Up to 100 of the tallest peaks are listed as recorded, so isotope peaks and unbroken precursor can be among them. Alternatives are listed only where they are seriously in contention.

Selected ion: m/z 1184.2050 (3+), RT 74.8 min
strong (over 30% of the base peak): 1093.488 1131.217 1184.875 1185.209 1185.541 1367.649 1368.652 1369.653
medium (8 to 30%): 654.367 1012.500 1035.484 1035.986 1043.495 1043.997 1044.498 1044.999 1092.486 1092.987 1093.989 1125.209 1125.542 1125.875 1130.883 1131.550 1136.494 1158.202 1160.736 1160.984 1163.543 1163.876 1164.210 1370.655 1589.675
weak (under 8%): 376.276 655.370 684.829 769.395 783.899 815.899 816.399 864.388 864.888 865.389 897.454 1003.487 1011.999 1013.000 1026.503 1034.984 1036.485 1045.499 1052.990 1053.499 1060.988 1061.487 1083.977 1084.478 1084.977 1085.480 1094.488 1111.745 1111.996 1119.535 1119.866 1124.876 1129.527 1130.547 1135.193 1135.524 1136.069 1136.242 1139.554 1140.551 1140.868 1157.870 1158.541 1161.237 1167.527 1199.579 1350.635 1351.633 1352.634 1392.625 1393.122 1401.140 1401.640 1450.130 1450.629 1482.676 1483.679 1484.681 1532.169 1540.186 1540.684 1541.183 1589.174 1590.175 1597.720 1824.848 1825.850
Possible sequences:
* (tmt)-RINS(ph)M(ox)NNLQSEDLNNDPMNQQDYDK(tmt) - tentative
* (tmt)-RINSM(ox)NNLQS(ph)EDLNNDPMNQQDYDK(tmt) - tentative
The site of the modification is ambiguous.
Source protein: J domain-containing protein (PF3D7_1142100, Q8IHU4)
Marked peaks under the best match: 376.276: y1; 654.367: y3; 769.395: y4; 897.454: y5; 1139.554: y7; 1367.649: y9; 1482.676: y10; 864.388: b12 2+; 1092.486: b16 2+; 1043.495: b16-H3PO4 2+; 1083.977: b16-NH3 2+; 655.370: y3 isotope; 864.888: b12 2+ isotope; 865.389: b12 2+ 2nd isotope; 1084.478: b16-NH3 2+ isotope; 1084.977: b16-NH3 2+ 2nd isotope; 1085.480: b16-NH3 2+ 3rd isotope; 1368.652: y9 isotope; 1369.653: y9 2nd isotope; 1370.655: y9 3rd isotope; 1483.679: y10 isotope; 1484.681: y10 2nd isotope

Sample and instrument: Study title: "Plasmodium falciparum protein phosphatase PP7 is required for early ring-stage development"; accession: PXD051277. The sample is from Plasmodium falciparum 3D7. Recorded for this sample: strain: 3D7 DiCre PP7-HA:loxP; material: schizonts (saponin-lysed parasite pellet); medium: RPMI 1640 with Albumax II in human erythrocytes; extract: SMOAC phosphopeptide enrichment, basic reversed-phase fractionation; tmt channels: vehicle (DMSO) vs rapamycin-induced PP7 disruption, 5 each; fraction: fraction 4. The peptides come from proteins digested with trypsin. The mass spectrometer used was Orbitrap Eclipse, with CID as the fragmentation method.